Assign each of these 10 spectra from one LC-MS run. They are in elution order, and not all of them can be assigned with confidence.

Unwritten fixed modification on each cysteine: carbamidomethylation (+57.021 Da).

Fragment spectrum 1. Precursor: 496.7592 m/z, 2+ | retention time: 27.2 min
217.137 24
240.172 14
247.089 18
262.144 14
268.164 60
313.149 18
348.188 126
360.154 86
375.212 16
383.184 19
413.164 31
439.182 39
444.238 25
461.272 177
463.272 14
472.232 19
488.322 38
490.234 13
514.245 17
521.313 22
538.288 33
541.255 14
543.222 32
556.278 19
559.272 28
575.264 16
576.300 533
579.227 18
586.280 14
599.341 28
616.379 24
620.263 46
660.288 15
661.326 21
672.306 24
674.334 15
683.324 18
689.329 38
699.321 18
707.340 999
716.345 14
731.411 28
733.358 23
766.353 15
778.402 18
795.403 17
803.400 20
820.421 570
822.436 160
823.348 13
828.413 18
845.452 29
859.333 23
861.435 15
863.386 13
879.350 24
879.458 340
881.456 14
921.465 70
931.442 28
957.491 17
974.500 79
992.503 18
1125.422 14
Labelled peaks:
707.340	y6
820.421	y7
576.300	y5
461.272	y4
348.188	y3
921.465	y8
268.164	b3-H2O
689.329	y6-H2O
559.272	y5-NH3
803.400	y7-NH3
992.503	precursor
ID: ATIMDLSNK - high
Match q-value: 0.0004
Precursor neutral mass: 991.504 Da

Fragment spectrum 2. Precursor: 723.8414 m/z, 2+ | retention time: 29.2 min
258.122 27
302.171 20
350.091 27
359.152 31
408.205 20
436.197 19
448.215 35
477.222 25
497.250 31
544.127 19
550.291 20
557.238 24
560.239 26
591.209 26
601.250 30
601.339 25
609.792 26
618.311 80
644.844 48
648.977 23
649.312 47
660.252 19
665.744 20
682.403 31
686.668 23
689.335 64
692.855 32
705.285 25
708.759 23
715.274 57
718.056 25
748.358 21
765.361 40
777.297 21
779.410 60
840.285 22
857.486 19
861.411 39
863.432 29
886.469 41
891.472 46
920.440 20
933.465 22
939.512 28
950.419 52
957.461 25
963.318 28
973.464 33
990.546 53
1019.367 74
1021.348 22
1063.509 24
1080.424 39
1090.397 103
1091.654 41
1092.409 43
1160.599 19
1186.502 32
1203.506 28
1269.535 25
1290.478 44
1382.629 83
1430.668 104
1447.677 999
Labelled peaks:
618.311	y4
689.335	y5
950.419	y7
497.250	b4
408.205	b3-H2O
ID: (pyro)-QKWANM(ox)AWEQR - fairly high
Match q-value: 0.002
Precursor neutral mass: 1445.668 Da

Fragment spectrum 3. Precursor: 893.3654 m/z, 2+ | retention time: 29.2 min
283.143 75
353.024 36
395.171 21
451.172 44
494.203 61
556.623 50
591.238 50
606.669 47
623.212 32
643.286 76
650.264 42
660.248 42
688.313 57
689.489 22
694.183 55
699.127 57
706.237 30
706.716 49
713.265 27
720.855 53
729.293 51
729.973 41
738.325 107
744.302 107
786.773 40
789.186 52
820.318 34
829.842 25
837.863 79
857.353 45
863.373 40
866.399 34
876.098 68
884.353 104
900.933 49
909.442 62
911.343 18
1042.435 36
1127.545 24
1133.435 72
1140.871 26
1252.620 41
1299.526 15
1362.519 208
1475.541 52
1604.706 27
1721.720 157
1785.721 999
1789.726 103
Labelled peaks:
1785.721	precursor
1362.519	y13
744.302	y6
884.353	precursor-H2O^2+
283.143	a2
1133.435	y10
494.203	y4
729.293	y14-H2O^2+
857.353	b8
1042.435	b10
ID: FYLGGDGM(ox)ANYSM(ox)DGR - fairly high
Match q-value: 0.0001
Precursor neutral mass: 1784.716 Da

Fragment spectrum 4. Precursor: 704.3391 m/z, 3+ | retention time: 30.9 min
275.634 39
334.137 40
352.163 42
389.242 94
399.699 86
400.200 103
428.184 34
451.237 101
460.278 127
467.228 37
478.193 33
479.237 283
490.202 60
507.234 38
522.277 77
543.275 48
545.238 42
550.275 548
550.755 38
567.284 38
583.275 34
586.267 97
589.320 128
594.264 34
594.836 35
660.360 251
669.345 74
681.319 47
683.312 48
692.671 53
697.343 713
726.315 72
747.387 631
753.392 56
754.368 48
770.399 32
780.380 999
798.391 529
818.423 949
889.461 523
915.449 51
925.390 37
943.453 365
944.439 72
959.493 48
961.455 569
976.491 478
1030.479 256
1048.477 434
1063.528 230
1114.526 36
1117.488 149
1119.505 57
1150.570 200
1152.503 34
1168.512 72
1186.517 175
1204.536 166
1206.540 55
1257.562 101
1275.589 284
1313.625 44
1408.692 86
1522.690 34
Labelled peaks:
780.380	b8-H2O
818.423	y8
697.343	b7
747.387	y7
961.455	b9
550.275	b6
798.391	b8
889.461	y9
976.491	y10
1048.477	b10
943.453	b9-H2O
1275.589	b13-H2O
479.237	b5
1030.479	b10-H2O
660.360	y6
1063.528	y11
1150.570	y12
1204.536	b12-H2O
589.320	y5
460.278	y4
389.242	y3
399.699	b8^2+
522.277	a6
669.345	a7
1313.625	y13
1522.690	b16
770.399	a8
ID: HGANVAFTYSSSAASAEALEK - high
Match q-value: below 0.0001
Precursor neutral mass: 2109.995 Da

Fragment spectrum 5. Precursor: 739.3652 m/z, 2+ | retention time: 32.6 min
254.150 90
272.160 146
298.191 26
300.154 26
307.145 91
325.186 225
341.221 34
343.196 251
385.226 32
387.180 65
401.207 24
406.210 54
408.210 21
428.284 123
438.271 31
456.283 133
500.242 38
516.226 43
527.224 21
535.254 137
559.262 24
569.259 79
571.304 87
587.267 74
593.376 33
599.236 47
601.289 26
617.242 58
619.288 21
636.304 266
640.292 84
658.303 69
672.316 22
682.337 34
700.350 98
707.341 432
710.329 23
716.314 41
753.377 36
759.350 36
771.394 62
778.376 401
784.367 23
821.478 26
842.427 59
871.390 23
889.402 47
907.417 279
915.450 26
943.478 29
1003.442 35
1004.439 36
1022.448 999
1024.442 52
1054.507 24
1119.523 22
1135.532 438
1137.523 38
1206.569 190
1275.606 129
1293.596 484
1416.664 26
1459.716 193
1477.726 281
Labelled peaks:
1022.448	y9
1293.596	y12
1135.532	y10
707.341	y6
778.376	y7
1477.726	precursor
907.417	y8
636.304	y5
343.196	b4
325.186	b4-H2O
1206.569	y11
272.160	b3
535.254	y4
456.283	b5
1275.606	y12-H2O
428.284	a5
700.350	b7
307.145	y2
254.150	b3-H2O
571.304	b6
771.394	b8
842.427	b9
406.210	y3
889.402	y8-H2O
1004.439	y9-H2O
753.377	b8-H2O
682.337	b7-H2O
438.271	b5-H2O
943.478	b10
300.154	int(AID)
1054.507	b11-H2O
559.262	y10-H2O^2+
401.207	int(ATEV)
ID: ALSAIDEAATEVCK - high
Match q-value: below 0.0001
Precursor neutral mass: 1476.716 Da

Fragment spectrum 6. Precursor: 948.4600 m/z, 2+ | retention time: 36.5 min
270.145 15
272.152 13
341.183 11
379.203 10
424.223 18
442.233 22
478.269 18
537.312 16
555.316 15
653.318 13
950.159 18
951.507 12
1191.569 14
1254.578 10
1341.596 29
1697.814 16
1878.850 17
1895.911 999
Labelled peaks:
1895.911	precursor
1341.596	y12
442.233	b5
424.223	b5-H2O
478.269	y4
1697.814	y16
537.312	b6-H2O
555.316	b6
270.145	b3
341.183	b4
379.203	y3
1254.578	y11
ID: TPAATISSNDSMEIVMTK - fairly high
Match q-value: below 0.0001
Precursor neutral mass: 1894.905 Da

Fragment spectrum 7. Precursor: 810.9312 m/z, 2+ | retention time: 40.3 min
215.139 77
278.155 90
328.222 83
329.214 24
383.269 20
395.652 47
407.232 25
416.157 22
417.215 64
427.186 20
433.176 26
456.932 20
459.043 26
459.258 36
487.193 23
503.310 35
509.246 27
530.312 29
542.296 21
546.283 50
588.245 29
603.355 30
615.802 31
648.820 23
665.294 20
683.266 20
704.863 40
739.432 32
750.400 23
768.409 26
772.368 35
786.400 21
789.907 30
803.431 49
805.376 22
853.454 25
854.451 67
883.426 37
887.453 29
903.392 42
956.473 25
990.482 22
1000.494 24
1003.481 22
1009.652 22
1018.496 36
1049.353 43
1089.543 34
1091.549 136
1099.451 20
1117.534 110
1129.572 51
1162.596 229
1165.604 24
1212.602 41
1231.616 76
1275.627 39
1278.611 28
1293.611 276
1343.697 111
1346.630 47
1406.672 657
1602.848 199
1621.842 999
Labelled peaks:
1293.611	y11
1162.596	y10
1091.549	y9
1343.697	b12
1117.534	b10
278.155	y2
328.222	b3
215.139	b2
417.215	int(IMAT)
546.283	y9^2+
1212.602	b11-H2O
1275.627	y11-H2O
883.426	b8
459.258	b4
1089.543	a10
615.802	b11^2+
768.409	b7
853.454	y7
487.193	int(HDYA)
750.400	b7-H2O
416.157	int(HDY)
ID: TIIMATHDYALLMK - high
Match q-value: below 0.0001
Precursor neutral mass: 1619.848 Da

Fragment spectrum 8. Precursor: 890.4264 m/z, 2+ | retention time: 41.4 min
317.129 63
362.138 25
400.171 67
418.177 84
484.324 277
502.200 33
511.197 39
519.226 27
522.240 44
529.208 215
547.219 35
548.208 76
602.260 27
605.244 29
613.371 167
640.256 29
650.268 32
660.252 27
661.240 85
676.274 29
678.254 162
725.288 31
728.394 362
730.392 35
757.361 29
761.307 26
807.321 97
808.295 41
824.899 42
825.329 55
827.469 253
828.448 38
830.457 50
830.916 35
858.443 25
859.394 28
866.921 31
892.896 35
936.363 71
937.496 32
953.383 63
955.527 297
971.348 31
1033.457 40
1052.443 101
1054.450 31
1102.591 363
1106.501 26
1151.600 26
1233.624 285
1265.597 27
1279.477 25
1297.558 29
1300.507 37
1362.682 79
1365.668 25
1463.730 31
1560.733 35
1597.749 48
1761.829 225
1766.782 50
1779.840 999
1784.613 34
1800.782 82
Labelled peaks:
1779.840	precursor
1102.591	y9
728.394	y6
955.527	y8
1233.624	y10
484.324	y4
827.469	y7
529.208	b5-H2O
613.371	y5
678.254	b6
1052.443	b9
807.321	b7-H2O
661.240	b6-NH3
418.177	b4
1362.682	y11
936.363	b8-NH3
400.171	b4-H2O
953.383	b8
317.129	b3
825.329	b7
824.899	y14^2+
808.295	b7-NH3
1560.733	y13-NH3
547.219	b5
937.496	y8-H2O
650.268	a6
1463.730	y12
519.226	a5
660.252	b6-H2O
1279.477	b11-NH3
362.138	int(TEM)
ID: MANTEMFQVDEPVIR - high
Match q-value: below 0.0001
Precursor neutral mass: 1778.838 Da

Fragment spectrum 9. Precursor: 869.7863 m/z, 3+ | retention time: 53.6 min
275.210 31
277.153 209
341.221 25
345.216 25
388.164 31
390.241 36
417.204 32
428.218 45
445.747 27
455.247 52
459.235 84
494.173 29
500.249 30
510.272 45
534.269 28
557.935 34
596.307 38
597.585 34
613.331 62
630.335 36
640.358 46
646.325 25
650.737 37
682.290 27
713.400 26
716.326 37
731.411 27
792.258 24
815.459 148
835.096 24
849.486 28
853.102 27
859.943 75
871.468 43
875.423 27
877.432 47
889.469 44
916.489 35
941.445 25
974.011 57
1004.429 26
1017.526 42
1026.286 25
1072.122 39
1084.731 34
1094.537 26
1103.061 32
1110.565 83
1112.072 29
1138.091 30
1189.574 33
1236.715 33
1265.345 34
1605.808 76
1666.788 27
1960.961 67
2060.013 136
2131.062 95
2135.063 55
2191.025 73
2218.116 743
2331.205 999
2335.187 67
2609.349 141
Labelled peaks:
2331.205	y21
2218.116	y20
277.153	b2
815.459	y7
2060.013	y18
2131.062	y19
1605.808	y14
859.943	y15^2+
889.469	b8
871.468	b8-H2O
1017.526	y9
390.241	b3
630.335	y11^2+
916.489	y16^2+
275.210	y2
ID: YLISANNILVSCLEAMPNLDTKK - high
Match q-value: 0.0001
Precursor neutral mass: 2606.337 Da

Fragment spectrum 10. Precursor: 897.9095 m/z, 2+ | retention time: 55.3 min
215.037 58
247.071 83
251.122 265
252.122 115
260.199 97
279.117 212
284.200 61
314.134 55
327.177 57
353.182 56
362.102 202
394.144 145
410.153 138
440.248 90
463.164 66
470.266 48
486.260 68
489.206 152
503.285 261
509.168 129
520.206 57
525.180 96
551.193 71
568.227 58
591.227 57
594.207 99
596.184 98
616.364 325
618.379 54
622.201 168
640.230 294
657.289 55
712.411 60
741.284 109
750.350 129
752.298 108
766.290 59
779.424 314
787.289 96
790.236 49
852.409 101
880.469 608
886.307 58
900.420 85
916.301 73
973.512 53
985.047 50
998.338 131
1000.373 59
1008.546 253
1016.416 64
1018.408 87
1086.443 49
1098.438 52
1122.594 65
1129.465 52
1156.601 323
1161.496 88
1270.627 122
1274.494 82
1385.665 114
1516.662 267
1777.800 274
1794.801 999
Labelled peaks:
779.424	y6
503.285	y4
489.206	b4
787.289	b7-H2O
486.260	y4-NH3
1016.416	b9
973.512	y8-NH3
ID: INM(ox)NSNDPNLYEVQK - low
Precursor neutral mass: 1793.804 Da

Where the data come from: Derived from Flavobacterium johnsoniae. The enzyme used for digestion was trypsin. Instrument for these spectra: timsTOF Pro.